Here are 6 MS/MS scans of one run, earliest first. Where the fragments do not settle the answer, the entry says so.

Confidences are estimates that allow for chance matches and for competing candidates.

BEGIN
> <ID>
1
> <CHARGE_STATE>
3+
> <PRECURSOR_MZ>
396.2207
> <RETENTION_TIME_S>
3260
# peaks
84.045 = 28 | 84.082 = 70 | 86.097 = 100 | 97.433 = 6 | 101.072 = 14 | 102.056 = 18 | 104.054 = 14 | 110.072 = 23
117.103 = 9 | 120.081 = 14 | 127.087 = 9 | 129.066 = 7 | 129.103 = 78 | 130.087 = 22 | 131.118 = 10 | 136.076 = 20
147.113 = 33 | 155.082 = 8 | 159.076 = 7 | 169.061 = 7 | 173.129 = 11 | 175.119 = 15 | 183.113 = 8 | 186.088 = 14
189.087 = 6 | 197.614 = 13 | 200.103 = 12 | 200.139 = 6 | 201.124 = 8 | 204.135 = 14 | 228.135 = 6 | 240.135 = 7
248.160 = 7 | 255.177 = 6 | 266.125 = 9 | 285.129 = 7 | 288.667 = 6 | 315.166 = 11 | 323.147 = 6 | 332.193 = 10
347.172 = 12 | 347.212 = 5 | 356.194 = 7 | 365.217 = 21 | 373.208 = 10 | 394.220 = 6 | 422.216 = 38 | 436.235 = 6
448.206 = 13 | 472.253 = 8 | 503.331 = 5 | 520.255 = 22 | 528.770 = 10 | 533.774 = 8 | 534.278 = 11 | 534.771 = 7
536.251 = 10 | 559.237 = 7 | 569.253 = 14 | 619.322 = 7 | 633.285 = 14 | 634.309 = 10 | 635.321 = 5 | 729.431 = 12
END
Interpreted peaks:
m/z 147.11: y1 +K
m/z 204.14: y2 +G
m/z 448.21: y4 +DE
m/z 633.29: y6 +GQ
m/z 129.10: y1-H2O
m/z 130.09: y1-NH3
m/z 315.17: y3-H2O
m/z 559.24: y5-NH3
m/z 528.77: y10-NH3^2
m/z 84.05: imm E-H2O
m/z 84.08: imm K-NH3
m/z 86.10: imm L/I
m/z 101.07: imm Q
m/z 102.06: imm E
Candidates, best first:
1) LKAQLGQDEGK, probability 0.90
Molecular formula: C50H87N15O18

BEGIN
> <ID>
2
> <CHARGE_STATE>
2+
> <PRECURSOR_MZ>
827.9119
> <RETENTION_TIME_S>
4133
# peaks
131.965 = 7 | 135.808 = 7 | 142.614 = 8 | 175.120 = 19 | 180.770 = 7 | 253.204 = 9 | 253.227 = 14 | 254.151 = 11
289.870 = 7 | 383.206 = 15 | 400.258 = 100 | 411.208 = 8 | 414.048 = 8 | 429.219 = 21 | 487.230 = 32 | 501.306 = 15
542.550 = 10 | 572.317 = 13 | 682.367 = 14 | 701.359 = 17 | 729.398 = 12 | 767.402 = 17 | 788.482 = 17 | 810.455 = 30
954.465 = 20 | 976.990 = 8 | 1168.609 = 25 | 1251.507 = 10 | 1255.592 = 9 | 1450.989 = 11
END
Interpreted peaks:
m/z 175.12: y1 +R
m/z 572.32: y5
m/z 701.36: y6 +E
m/z 1168.61: y11
m/z 487.23: b4
m/z 954.47: b9
m/z 1255.59: b12 +ETA
m/z 383.21: y3-NH3
Candidates, best first:
1) SQRDPLAADETAPQR, probability 0.90
Molecular formula: C67H111N23O26

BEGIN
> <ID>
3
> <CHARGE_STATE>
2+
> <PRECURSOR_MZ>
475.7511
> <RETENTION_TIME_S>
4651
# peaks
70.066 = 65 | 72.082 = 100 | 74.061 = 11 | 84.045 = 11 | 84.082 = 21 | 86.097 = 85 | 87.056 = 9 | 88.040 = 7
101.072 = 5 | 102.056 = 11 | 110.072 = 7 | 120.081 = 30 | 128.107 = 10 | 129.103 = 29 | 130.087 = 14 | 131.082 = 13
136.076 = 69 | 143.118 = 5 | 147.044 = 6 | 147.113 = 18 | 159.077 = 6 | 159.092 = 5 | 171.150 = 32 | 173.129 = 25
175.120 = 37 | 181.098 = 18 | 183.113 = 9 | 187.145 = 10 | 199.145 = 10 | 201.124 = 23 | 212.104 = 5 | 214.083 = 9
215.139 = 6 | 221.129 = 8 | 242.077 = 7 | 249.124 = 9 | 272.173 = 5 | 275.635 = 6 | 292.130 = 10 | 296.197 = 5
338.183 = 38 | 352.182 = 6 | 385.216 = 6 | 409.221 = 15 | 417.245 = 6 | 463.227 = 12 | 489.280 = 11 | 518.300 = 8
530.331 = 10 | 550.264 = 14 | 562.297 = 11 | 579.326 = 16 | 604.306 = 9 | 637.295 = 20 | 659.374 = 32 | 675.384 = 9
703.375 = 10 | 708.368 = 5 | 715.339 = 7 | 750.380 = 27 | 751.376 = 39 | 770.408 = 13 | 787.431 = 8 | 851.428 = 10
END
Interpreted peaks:
m/z 175.12: y1 +R
m/z 338.18: y2 +Y
m/z 550.26: y4 +PD
m/z 275.64: y4^2
m/z 637.30: y5 +S
m/z 750.38: y6 +L
m/z 851.43: y7 +T
m/z 201.12: b2 +VT
m/z 183.11: b2-H2O
m/z 296.20: b3-H2O
m/z 173.13: a2
m/z 187.15: int. TL-CO
m/z 215.14: int. TL
m/z 70.07: imm P
m/z 72.08: imm V
m/z 74.06: imm T
m/z 86.10: imm L/I
m/z 88.04: imm D
m/z 136.08: imm Y
Candidates, best first:
1) VTLSPDYR, probability 0.99
Molecular formula: C42H67N11O14

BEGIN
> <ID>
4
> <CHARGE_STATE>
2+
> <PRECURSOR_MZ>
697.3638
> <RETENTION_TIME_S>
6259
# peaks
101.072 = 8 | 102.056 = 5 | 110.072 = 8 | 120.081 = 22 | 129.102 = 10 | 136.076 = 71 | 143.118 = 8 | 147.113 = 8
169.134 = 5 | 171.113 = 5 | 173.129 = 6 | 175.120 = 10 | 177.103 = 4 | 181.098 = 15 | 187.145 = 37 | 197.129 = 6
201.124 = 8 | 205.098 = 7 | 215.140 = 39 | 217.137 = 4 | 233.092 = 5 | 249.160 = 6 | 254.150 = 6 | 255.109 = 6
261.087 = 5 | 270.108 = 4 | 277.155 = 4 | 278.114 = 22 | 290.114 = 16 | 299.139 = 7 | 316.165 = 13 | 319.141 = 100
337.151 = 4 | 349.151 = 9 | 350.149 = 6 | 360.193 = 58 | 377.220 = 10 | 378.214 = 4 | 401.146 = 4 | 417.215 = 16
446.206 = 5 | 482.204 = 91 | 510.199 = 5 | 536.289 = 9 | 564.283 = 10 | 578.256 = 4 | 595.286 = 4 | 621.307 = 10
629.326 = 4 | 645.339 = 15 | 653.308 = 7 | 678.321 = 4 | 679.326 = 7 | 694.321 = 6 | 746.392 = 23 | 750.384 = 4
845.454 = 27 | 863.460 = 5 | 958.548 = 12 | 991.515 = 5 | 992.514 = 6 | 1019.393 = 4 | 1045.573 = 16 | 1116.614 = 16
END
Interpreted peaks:
m/z 175.12: y1 +R
m/z 645.34: y5
m/z 746.39: y6 +T
m/z 845.45: y7 +V
m/z 958.55: y8 +L
m/z 1045.57: y9 +S
m/z 1116.61: y10 +A
m/z 278.11: b2 +YN
m/z 349.15: b3 +A
m/z 261.09: b2-NH3
m/z 102.06: imm E
m/z 136.08: imm Y
Candidates, best first:
1) YNASLVTPEMLR, probability 0.99
Molecular formula: C61H100N16O19S

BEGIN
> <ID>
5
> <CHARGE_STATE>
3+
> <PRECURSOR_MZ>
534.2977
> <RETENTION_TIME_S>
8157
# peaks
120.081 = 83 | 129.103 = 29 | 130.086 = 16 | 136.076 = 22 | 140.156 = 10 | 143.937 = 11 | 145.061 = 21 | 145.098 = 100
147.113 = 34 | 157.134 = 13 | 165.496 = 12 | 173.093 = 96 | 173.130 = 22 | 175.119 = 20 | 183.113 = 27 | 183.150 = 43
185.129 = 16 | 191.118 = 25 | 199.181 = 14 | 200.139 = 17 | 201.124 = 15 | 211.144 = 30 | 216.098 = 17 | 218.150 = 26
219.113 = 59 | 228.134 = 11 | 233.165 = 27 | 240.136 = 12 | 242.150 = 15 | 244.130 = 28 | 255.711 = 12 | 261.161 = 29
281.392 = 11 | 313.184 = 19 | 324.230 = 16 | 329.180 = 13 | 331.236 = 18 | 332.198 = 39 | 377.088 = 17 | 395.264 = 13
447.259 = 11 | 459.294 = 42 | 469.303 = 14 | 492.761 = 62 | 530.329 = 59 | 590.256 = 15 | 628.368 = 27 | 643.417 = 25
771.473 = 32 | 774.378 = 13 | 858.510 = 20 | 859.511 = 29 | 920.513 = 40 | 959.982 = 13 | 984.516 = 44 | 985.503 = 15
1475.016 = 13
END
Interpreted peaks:
m/z 175.12: y1 +R
m/z 590.26: y4 +HMM(ox)
m/z 774.38: y6 +LA
m/z 984.52: y8 +PI
m/z 492.76: y8^2
m/z 173.09: b2 +TA
m/z 244.13: b3 +A
m/z 920.51: y8-CH4SO
m/z 145.10: a2
m/z 324.23: int. LLP
m/z 332.20: int. AFL
m/z 395.26: int. PILA
m/z 120.08: imm F
Candidates, best first:
1) TAAFLLPILAHMM(ox)R, probability 0.45
2) TAAFLLPILAHM(ox)MR, probability 0.45

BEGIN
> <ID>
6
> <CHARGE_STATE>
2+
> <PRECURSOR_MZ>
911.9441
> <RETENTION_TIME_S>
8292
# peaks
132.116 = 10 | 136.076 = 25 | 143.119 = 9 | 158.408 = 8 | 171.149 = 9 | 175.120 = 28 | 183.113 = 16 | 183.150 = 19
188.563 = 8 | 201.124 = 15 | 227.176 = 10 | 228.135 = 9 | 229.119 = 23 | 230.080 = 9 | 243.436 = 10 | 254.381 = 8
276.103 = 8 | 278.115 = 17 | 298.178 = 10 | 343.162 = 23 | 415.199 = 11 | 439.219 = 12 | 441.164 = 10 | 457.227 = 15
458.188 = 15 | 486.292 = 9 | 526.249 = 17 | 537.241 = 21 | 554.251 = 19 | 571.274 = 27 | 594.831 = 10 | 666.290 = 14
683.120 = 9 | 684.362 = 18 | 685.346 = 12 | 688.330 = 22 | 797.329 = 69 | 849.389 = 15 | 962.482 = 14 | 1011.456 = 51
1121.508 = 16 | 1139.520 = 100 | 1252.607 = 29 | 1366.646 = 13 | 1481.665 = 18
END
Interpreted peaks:
m/z 175.12: y1 +R
m/z 537.24: y5
m/z 666.29: y6 +E
m/z 797.33: y7 +M
m/z 1011.46: y9 +TI
m/z 1139.52: y10 +Q
m/z 1252.61: y11 +I
m/z 1366.65: y12 +N
m/z 1481.67: y13 +D
m/z 229.12: b2 +ID
m/z 457.23: b4 +LD
m/z 571.27: b5 +N
m/z 684.36: b6 +I
m/z 1121.51: y10-H2O
m/z 439.22: b4-H2O
m/z 554.25: b5-NH3
m/z 201.12: a2
m/z 228.14: int. NI
m/z 230.08: int. DN
m/z 276.10: int. SMG
m/z 343.16: int. LDN
m/z 458.19: int. DLDN
Candidates, best first:
1) IDLDNIQTIMESMGSR, probability 0.99
Molecular formula: C74H127N21O28S2

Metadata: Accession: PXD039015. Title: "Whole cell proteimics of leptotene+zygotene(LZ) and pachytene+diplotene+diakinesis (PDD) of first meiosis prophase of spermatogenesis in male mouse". Species sampled: Mus musculus. The study asks how L-2-hydroxyglutarate made by the testis-specific lactate dehydrogenase C affects centromeres and heterochromatin during male meiosis. This dataset compares whole-cell proteomes of FACS-sorted leptotene/zygotene cells with pachytene/diplotene/diakinesis germ cells from reporter mouse testes, with five to six replicates per stage. FACS-sorted germ cells lysed in 5% SDS, reduced, alkylated, trypsin digested on S-Trap, StageTip desalted; nanoLC C18 120-min gradient, Q Exactive Plus data-dependent HCD top15, label-free quantification. The enzyme used for digestion was trypsin. MS instrument: Q Exactive Plus | fragmentation: HCD.